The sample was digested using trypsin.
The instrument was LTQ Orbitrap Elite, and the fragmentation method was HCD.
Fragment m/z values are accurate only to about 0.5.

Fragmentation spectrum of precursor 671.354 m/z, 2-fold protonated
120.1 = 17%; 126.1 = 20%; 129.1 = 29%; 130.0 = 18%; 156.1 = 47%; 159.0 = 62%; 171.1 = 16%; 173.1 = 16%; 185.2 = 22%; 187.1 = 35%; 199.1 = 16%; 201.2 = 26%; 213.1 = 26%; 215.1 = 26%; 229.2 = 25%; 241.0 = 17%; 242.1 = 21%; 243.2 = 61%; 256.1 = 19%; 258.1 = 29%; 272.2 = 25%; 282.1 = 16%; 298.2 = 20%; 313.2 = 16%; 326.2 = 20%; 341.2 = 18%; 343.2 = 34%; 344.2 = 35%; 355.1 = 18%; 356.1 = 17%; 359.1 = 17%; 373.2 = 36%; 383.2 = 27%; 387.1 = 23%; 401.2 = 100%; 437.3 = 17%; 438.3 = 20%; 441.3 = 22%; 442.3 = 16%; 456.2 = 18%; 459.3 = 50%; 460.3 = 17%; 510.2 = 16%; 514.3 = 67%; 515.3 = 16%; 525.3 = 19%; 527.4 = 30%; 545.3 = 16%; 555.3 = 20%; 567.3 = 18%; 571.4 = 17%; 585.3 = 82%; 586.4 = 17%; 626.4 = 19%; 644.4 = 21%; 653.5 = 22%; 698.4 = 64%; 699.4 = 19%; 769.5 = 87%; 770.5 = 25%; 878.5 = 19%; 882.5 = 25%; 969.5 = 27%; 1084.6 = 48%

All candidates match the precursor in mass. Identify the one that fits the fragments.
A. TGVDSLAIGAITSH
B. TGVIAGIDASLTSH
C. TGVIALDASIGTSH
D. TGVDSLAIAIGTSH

The answer is D. Matched b and y ions: 15 for A, 7 for B, 10 for C and 17 for D.

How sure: very strong
Explained peaks: 156.1 (y1+), 159.0 (b2+), 243.2 (y2+), 258.1 (b3+), 344.2 (y3+), 355.1 (b4-H2O+), 373.2 (b4+), 383.2 (y4-H2O+), 401.2 (y4+), 514.3 (y5+), 515.3 (y5+ iso1), 545.3 (a6+), 555.3 (b6-H2O+), 567.3 (y6-H2O+), 585.3 (y6+), 586.4 (y6+ iso1), 626.4 (b7-H2O+), 644.4 (b7+), 698.4 (y7+), 699.4 (y7+ iso1), 769.5 (y8+), 770.5 (y8+ iso1), 882.5 (y9+), 969.5 (y10+), 1084.6 (y11+)